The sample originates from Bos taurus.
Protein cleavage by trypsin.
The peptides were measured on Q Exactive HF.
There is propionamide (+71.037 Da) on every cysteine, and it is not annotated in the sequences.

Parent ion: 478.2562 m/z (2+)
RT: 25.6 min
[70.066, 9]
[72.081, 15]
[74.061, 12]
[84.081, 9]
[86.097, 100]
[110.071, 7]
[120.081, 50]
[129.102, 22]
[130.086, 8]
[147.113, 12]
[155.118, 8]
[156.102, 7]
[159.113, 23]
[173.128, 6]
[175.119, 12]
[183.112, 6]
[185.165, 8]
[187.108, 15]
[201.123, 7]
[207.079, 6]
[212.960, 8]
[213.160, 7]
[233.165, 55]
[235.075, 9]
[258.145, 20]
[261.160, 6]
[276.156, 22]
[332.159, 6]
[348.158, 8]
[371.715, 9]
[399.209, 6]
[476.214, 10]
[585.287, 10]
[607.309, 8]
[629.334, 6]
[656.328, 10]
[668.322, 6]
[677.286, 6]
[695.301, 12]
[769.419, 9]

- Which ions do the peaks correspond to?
  72.081 imm V, 86.097 imm L/I, 110.071 imm H, 159.113 a2+, 175.119 y1+, 187.108 b2+, 399.209 y3+, 585.287 y4+, 656.328 y5+, 769.419 y6+

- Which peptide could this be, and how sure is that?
  1) SVLAWHSR	90%

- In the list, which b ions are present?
  b2.

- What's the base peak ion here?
  m/z 86.097 is due to imm L/I, that is, the immonium ion of leucine or isoleucine.

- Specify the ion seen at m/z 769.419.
  m/z 769.419: y6+, the last 6 residues (LAWHSR), charge 1+.